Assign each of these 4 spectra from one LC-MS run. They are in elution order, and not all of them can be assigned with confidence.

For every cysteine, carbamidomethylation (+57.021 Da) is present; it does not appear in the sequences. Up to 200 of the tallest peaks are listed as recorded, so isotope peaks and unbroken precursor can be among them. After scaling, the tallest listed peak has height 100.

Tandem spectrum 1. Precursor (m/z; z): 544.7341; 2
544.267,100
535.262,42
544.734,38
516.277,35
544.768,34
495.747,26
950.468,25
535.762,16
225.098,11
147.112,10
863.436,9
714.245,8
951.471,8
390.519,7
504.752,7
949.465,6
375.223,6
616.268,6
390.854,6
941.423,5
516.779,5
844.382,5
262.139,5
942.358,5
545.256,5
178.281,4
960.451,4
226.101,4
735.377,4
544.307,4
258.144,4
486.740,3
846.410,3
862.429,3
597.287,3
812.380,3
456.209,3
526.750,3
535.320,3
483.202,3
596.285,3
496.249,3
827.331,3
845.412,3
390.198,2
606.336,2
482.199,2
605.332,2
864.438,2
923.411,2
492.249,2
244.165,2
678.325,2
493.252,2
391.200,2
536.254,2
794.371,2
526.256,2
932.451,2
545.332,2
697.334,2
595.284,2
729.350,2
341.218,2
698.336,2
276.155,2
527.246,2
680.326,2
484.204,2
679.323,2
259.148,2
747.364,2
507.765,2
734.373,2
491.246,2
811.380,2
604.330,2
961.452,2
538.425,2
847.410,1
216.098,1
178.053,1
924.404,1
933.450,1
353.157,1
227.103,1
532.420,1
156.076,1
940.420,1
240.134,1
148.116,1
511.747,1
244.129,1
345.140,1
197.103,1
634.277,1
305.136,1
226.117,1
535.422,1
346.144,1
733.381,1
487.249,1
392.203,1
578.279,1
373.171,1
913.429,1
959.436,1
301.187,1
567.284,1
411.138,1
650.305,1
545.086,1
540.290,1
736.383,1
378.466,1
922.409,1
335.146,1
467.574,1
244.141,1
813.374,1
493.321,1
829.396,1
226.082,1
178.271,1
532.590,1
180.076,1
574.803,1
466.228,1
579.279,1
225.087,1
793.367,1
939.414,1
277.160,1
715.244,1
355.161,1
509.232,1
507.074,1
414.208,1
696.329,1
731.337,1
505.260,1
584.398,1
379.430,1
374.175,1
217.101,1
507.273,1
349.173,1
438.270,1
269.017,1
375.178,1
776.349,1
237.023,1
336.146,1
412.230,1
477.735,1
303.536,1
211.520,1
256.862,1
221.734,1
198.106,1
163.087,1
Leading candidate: SRS(ph)TSDLDK
Confidence in the match: 85%
Next best: S(ph)RSTSDLDK, probability 10%
Too few site-determining ions to place the modification firmly.
Molecular formula: C39H70N13O21P
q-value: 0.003
Ion assignments under the best match: y1 = 147.112; y2 = 262.139; y3 = 375.223; y6 = 678.325; b2 = 244.141; b3 = 411.138; b6 = 714.245; b7 = 827.331; b8 = 942.358; y2-H2O = 244.129; y7-H3PO4 = 747.364; b4-H3PO4 = 414.208; b6-H3PO4 = 616.268; b7-H3PO4 = 729.350; b8-H3PO4 = 844.382; prec-H3PO4++ = 495.747; prec++ = 544.734; y1 13C = 148.116; prec-H3PO4++ 13C = 496.249; y6 13C = 679.323; b6 13C = 715.244

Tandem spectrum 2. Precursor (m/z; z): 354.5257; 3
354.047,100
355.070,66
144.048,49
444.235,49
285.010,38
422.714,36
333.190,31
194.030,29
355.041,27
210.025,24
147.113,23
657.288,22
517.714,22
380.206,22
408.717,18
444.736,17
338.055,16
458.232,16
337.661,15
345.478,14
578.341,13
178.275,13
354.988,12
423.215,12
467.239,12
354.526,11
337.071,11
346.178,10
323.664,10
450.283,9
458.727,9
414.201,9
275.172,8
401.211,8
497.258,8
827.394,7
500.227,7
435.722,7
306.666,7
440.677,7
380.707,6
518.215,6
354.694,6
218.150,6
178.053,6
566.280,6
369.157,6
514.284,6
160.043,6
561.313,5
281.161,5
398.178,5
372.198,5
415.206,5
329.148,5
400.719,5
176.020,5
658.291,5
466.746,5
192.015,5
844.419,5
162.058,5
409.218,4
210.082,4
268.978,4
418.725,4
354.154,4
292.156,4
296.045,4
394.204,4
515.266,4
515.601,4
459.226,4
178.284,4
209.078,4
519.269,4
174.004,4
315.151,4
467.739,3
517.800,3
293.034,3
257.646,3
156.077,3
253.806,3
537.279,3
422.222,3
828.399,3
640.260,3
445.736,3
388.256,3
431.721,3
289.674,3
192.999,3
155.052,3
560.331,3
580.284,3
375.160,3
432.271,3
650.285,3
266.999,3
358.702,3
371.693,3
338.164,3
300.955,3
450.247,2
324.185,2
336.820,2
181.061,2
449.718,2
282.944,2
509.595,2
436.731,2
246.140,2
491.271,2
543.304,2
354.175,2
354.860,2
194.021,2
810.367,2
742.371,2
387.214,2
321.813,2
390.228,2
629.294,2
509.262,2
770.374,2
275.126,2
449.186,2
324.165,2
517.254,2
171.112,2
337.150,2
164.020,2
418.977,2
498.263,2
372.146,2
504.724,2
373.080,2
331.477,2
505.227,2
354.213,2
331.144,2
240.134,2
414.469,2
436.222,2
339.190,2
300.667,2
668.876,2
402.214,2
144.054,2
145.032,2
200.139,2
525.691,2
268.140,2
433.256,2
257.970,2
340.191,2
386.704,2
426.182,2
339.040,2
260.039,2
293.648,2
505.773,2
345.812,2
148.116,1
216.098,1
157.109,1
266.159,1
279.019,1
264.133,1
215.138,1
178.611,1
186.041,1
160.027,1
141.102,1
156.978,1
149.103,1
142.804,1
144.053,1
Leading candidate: (carb)-RRTGCIGAK
Confidence in the match: 80%
Next best: none of these, probability 20%
Ion assignments: y1 = 147.113; y2 = 218.150; y3 = 275.172; y4 = 388.256; b4 = 514.284; b4++ = 257.646; b5++ = 337.661; b6++ = 394.204; b7 = 844.419; b7++ = 422.714; b8++ = 458.232; y2-H2O = 200.139; b2-NH3 = 339.190; b4-NH3 = 497.258; b5-NH3 = 657.288; b5-NH3++ = 329.148; b6-NH3 = 770.374; b7-NH3 = 827.394; b7-NH3++ = 414.201; b8-NH3++ = 449.718; prec+++ = 354.526; int GCI = 331.144; y1 13C = 148.116; b5++ 13C = 338.164; prec+++ 13C = 354.860; b7++ 13C = 423.215; b4-NH3 13C = 498.263; b5-NH3 13C = 658.291; b7-NH3 13C = 828.399

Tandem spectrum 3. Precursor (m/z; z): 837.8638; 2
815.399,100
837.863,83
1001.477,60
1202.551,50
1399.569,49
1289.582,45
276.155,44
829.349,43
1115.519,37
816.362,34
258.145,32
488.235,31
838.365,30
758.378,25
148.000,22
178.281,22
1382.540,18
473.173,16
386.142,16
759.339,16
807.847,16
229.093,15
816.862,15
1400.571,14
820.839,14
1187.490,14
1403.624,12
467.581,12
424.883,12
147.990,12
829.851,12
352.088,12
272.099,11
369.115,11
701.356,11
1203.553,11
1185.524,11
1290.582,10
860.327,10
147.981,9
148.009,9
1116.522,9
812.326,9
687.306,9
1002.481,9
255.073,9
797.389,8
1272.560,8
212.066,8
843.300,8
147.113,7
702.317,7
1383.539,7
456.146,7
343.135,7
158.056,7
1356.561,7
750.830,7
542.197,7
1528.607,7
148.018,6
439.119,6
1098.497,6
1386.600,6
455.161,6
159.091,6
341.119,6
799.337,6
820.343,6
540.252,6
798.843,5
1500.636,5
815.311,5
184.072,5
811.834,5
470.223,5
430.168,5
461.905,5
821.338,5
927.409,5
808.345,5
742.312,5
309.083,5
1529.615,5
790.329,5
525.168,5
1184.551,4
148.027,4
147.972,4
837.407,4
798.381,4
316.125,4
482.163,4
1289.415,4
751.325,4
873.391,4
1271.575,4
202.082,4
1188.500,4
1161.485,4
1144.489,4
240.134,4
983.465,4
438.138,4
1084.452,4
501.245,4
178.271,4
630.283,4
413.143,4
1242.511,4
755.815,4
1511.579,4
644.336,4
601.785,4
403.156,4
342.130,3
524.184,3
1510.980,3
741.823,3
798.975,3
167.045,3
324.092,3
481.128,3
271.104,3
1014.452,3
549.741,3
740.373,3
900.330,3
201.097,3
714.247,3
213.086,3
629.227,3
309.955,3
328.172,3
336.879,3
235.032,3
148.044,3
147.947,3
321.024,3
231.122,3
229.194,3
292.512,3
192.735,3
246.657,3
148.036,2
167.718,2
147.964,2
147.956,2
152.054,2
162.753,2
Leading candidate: (carb)-NNNSSNWGGGRPDEK
Confidence in the match: 85%
Next best: none of these, probability 15%
Molecular formula: C66H99N25O27
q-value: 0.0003
Ion assignments: y1 = 147.113; y2 = 276.155; y4 = 488.235; y5 = 644.336; y6 = 701.356; y7 = 758.378; y8 = 815.399; y9 = 1001.477; y9++ = 501.245; y10 = 1115.519; y11 = 1202.551; y11++ = 601.785; y12 = 1289.582; y13 = 1403.624; y13++ = 702.317; y14++ = 759.339; b1 = 158.056; b2 = 272.099; b3 = 386.142; b4 = 473.173; b7 = 860.327; b11 = 1187.490; b13 = 1399.569; b14 = 1528.607; y2-H2O = 258.145; y4-H2O = 470.223; y7-H2O = 740.373; y8-H2O = 797.389; y8-NH3 = 798.381; y9-H2O = 983.465; y10-NH3 = 1098.497; y11-H2O = 1184.551; y11-NH3 = 1185.524; y12-H2O = 1271.575; y12-NH3 = 1272.560; y13-NH3 = 1386.600; y14-NH3 = 1500.636; y14-NH3++ = 750.830; b2-NH3 = 255.073; b3-NH3 = 369.115; b4-H2O = 455.161; b4-NH3 = 456.146; b5-H2O = 542.197; b7-NH3 = 843.300; b13-NH3 = 1382.540; b14-NH3 = 1511.579; prec-NH3++ = 829.349; prec++ = 837.863; int NS-H2O = 184.072; int NN-CO = 201.097; int NS = 202.082; int PD = 213.086; int NN = 229.093; int NNS = 316.125; int GGGR = 328.172; int PDE = 342.130; int NNSS = 403.156; W immonium = 159.091; y14-NH3++ 13C = 751.325; prec-NH3++ 13C = 829.851; prec++ 13C = 838.365; y9 13C = 1002.481; y10 13C = 1116.522; b11 13C = 1188.500; y11 13C = 1203.553; y12 13C = 1290.582; b13-NH3 13C = 1383.539; b13 13C = 1400.571; b14 13C = 1529.615

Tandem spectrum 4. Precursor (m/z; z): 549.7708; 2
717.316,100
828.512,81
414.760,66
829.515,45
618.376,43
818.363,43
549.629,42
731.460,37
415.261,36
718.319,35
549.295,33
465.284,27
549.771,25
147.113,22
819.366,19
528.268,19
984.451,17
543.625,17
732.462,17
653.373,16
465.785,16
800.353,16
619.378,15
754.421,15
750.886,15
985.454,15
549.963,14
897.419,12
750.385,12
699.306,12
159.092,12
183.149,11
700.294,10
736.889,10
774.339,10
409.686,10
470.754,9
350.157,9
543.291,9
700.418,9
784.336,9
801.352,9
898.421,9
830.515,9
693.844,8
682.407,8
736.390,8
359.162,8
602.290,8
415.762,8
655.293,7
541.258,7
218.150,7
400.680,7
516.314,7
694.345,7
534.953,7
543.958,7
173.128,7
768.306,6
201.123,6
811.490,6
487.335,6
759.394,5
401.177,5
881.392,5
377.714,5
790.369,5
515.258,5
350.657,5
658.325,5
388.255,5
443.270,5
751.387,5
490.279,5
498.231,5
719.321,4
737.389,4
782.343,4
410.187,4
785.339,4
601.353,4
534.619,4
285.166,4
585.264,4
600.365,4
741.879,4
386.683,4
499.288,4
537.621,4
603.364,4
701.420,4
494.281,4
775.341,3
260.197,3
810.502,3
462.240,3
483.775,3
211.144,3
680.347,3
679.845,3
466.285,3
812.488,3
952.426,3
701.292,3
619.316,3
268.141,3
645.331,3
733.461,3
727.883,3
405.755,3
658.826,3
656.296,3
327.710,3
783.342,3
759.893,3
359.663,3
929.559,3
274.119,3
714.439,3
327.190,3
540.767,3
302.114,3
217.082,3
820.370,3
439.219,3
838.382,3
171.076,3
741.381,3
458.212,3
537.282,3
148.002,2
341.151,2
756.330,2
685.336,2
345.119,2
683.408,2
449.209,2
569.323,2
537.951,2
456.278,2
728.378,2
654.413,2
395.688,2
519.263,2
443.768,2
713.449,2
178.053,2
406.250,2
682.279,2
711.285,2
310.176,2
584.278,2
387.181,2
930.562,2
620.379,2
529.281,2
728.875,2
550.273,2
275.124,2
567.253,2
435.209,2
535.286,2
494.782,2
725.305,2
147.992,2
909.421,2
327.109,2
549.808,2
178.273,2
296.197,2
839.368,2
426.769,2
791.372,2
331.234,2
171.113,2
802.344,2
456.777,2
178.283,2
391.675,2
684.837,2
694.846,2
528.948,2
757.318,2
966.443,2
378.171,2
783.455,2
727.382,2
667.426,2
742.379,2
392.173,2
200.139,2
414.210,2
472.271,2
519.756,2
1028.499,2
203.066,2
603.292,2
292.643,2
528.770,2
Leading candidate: (carb)-DWTHQGIAK
Confidence in the match: 35%
Next best: none of these, probability 65%
Ion assignments: y1 = 147.113; y2 = 218.150; y3 = 331.234; y4 = 388.255; y5 = 516.314; y6 = 653.373; y6++ = 327.190; y7 = 754.421; y7++ = 377.714; y8++ = 470.754; b2 = 345.119; b5 = 711.285; b6 = 768.306; b7 = 881.392; b8 = 952.426; y2-H2O = 200.139; y2-NH3 = 201.123; y5-NH3 = 499.288; y8-NH3++ = 462.240; b2-H2O = 327.109; prec-H2O++ = 540.767; prec-NH3++ = 541.258; prec++ = 549.771; W immonium = 159.092; prec++ 13C = 550.273

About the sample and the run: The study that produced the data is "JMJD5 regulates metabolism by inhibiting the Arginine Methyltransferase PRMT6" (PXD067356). The study covers Homo sapiens and Mus musculus. Sample conditions: genotype: JMJD5 catalytically dead mutant. The proteins were cleaved with trypsin. Spectra were acquired by HCD fragmentation; the instrument was Orbitrap Fusion Lumos.